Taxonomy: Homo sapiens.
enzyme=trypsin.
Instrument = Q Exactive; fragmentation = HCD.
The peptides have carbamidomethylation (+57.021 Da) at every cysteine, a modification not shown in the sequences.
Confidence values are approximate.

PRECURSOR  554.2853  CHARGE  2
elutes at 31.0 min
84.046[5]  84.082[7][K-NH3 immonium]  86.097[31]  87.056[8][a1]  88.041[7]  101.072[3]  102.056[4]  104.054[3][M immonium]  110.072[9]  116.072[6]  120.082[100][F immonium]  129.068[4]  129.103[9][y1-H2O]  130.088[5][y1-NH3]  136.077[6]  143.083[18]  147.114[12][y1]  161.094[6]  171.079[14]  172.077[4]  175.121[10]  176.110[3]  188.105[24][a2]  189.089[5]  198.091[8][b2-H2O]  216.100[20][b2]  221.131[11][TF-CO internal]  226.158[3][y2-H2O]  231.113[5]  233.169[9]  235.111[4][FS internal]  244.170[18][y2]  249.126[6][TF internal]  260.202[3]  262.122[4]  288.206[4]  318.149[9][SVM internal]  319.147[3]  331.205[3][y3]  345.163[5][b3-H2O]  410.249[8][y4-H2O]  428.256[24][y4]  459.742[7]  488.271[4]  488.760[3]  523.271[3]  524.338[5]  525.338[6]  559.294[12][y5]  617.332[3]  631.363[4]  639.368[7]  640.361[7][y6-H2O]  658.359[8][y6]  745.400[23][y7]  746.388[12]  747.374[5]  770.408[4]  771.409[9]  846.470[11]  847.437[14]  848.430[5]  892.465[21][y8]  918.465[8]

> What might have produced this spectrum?
- NTFSVMPSPK	secure

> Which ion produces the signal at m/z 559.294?
m/z 559.294 = y5; the last 5 residues (MPSPK), charge 1+.